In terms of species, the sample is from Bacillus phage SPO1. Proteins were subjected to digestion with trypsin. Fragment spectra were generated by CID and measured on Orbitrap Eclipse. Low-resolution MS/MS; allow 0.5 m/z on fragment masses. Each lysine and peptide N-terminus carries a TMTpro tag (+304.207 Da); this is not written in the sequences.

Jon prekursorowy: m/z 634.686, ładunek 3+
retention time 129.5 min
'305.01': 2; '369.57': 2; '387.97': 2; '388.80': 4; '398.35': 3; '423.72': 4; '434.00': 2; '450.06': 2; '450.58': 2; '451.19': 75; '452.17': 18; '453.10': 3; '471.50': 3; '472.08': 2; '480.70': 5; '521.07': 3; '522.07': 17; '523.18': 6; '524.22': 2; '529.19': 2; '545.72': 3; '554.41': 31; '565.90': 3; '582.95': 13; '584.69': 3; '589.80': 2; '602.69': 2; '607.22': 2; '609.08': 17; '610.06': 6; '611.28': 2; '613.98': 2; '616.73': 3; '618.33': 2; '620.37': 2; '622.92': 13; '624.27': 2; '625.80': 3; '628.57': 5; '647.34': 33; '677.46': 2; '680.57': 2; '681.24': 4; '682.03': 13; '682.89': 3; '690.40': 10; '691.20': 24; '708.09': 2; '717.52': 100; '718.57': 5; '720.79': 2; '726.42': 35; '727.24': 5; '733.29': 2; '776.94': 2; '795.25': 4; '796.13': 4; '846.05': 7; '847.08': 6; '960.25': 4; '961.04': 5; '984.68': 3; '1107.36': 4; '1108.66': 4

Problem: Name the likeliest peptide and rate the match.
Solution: ELEGINFGESAK - 0.99

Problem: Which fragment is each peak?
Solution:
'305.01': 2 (?); '369.57': 2 (?); '387.97': 2 (?); '388.80': 4 (?); '398.35': 3 (?); '423.72': 4 (?); '434.00': 2 (?); '450.06': 2 (?); '450.58': 2 (?); '451.19': 75 (y1); '452.17': 18 (y1 M+1); '453.10': 3 (?); '471.50': 3 (?); '472.08': 2 (?); '480.70': 5 (b6^2); '521.07': 3 (?); '522.07': 17 (y2); '523.18': 6 (y2 M+1); '524.22': 2 (?); '529.19': 2 (?); '545.72': 3 (?); '554.41': 31 (b7^2); '565.90': 3 (?); '582.95': 13 (b8^2); '584.69': 3 (?); '589.80': 2 (?); '602.69': 2 (?); '607.22': 2 (?); '609.08': 17 (y3); '610.06': 6 (y3 M+1); '611.28': 2 (?); '613.98': 2 (?); '616.73': 3 (?); '618.33': 2 (?); '620.37': 2 (?); '622.92': 13 (?); '624.27': 2 (?); '625.80': 3 (?); '628.57': 5 (?); '647.34': 33 (b9^2); '677.46': 2 (?); '680.57': 2 (?); '681.24': 4 (?); '682.03': 13 (b10-H2O^2 or b10-NH3^2); '682.89': 3 (?); '690.40': 10 (?); '691.20': 24 (b10^2); '708.09': 2 (?); '717.52': 100 (b11-H2O^2); '718.57': 5 (?); '720.79': 2 (?); '726.42': 35 (b11^2); '727.24': 5 (?); '733.29': 2 (?); '776.94': 2 (?); '795.25': 4 (y5); '796.13': 4 (?); '846.05': 7 (?); '847.08': 6 (?); '960.25': 4 (b6); '961.04': 5 (?); '984.68': 3 (?); '1107.36': 4 (b7); '1108.66': 4 (?)

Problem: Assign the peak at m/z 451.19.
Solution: Ion y1 is the peak at m/z 451.19: the last residue (K), charge 1+.